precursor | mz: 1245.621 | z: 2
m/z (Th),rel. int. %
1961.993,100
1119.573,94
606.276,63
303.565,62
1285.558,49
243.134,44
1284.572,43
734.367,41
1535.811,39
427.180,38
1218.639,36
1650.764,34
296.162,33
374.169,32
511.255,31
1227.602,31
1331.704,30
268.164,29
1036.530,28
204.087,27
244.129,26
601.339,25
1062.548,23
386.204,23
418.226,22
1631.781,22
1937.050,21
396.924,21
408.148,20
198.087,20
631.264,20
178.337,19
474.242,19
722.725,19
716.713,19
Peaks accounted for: 606.276 y5; 734.367 y6; 1062.548 y10; 1119.573 y11; 1218.639 y12; 1535.811 y15; 1961.993 y19; 243.134 b2; 1036.530 y20-18(2+); 296.162 b3-18; 511.255 b5-18; 374.169 internal PEF; 427.180 internal PDVD
ID: ELASQPDVDGFLVGGASLKPEFVD, fairly confident
Formula: C112H172N26O38 | Share of listed intensity explained: 50% | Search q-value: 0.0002 | Source protein: Triosephosphate isomerase (TPI1, Q5E956) | Location: 220-243 | Species: Bos taurus | Neutral mass: 2489.227 Da | Cleavage: one end was not made by the enzyme | Stretches of unproven order: E1-L2, A3-Q5, P6-D9, G10-L12, G15-L18, P20-D24

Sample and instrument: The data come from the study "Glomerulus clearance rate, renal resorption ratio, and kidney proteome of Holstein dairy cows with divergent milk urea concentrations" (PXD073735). Source organism: Bos taurus. Recorded for this sample: strain: German Holstein; material: kidney cortex and medulla; medium: total mixed ration, 15% crude protein. Proteins were digested with trypsin. Instrument of acquisition: Q Exactive HF.